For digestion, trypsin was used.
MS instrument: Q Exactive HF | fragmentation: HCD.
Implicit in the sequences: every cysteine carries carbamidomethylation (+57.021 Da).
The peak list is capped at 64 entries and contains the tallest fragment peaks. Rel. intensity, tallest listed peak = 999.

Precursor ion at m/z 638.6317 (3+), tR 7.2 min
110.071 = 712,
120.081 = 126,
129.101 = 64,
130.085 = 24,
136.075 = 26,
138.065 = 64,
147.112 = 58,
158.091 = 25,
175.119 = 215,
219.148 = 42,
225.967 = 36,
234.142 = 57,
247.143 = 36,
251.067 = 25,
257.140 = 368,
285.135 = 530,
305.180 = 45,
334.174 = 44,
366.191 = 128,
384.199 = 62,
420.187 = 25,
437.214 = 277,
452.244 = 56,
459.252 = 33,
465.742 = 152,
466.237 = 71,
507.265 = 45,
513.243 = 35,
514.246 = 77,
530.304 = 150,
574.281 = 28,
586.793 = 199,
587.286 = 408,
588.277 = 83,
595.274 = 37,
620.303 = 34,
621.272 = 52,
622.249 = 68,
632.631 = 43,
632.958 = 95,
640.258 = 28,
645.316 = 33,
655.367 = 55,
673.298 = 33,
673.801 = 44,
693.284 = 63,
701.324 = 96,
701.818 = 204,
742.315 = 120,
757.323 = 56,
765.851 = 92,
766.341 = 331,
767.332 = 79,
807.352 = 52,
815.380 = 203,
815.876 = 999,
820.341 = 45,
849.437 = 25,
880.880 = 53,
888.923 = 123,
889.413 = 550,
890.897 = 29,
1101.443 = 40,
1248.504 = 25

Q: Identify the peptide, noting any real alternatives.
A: {"HFVEGGDAGNREDQINR": "99%"}

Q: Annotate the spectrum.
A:
m/z 175.119: y1 +R
m/z 530.304: y4 +QIN
m/z 465.742: y7 2+ +RED
m/z 586.793: y10 2+ +AGN
m/z 701.324: y13 2+ +GGD
m/z 765.851: y14 2+ +E
m/z 815.380: y15 2+ +V
m/z 888.923: y16 2+ +F
m/z 285.135: b2 +HF
m/z 384.199: b3 +V
m/z 513.243: b4 +E
m/z 742.315: b7 +GGD
m/z 158.091: y1-NH3
m/z 514.246: y8-NH3 2+
m/z 757.323: y14-NH3 2+
m/z 366.191: b3-H2O
m/z 257.140: a2
m/z 632.631: precursor-H2O 3+
m/z 632.958: precursor-NH3 3+
m/z 219.148: int(FV-CO)
m/z 247.143: int(FV)
m/z 110.071: imm. H
m/z 120.081: imm. F

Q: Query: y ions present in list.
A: y1, y4, y7, y10, y13, y14, y15 and y16.

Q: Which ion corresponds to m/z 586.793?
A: m/z 586.793 = y10 2+; the last 10 residues (AGNREDQINR), charge 2+.